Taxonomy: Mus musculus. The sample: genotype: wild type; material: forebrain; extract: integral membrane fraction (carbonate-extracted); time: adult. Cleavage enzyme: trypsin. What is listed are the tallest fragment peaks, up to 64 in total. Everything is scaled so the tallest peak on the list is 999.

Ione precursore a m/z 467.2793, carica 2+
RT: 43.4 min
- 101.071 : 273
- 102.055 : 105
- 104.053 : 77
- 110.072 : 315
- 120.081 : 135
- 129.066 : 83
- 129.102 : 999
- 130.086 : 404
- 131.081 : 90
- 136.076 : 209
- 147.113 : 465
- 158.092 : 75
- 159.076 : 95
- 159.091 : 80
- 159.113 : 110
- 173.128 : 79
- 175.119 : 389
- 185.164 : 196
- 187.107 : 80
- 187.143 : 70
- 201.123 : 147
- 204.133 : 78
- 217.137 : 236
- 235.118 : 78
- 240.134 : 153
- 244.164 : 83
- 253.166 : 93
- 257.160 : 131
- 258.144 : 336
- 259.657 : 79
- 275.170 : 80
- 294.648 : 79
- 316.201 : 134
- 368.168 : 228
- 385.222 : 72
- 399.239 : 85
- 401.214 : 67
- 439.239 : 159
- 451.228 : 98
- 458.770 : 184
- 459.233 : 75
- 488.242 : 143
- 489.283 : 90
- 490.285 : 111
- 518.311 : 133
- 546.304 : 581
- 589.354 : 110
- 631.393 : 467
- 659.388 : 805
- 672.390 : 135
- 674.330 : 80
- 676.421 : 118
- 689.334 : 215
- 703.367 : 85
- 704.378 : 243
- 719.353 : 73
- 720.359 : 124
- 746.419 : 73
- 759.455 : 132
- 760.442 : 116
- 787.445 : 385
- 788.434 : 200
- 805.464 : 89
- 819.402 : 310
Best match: IREFIQK
Assignment confidence: 90%
Close rivals: n/a
Modified residues: none
Theoretical neutral mass: 932.5444 Da
Intensity explained: 50%
Bond coverage: 4 of 6
Stretches of unproven order: I1-E3
Interpreted peaks: 129.10 [y1-H2O+], 659.39 [b5+], 546.30 [b4+], 631.39 [a5+], 147.11 [y1+], 130.09 [y1-NH3+], 787.45 [b6+], 258.14 [y2-NH3+], 101.07 [immonium Q], 458.77 [precursor-NH3++], 120.08 [immonium F], 518.31 [a4+], 759.46 [a6+], 257.16 [y2-H2O+], 102.06 [immonium E], 253.17 [b2-NH3+], 399.24 [b3+], 275.17 [y2+], 385.22 [b6-H2O++]